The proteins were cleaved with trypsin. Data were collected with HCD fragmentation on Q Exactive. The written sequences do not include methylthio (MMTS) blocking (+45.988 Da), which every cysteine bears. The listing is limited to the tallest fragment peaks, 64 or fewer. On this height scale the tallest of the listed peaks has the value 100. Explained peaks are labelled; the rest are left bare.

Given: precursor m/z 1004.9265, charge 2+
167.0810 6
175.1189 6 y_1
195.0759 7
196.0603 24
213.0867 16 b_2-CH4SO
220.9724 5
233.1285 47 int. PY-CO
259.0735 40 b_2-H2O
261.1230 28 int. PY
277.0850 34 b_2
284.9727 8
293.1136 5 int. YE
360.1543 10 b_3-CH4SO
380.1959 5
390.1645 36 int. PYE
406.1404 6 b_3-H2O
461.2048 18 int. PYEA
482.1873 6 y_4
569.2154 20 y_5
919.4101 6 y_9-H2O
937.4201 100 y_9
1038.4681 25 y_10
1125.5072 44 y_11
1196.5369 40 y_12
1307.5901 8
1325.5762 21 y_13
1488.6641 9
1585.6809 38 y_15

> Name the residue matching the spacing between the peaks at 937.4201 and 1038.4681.
The difference is 101.0480, which corresponds to threonine (T), residue mass 101.0477.

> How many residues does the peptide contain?
Its length is 18 residues.

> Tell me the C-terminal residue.
Arginine [R].

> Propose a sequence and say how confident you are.
EM[Oxidation]FPYEASTPTGISASCR
Chance of being right: 99%
Other candidates: none in contention

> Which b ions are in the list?
b2.

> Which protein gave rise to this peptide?
Lamina-associated polypeptide 2, isoforms beta/gamma (TMPO, P42167), residues 347 to 364.

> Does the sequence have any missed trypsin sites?
No missed cleavages.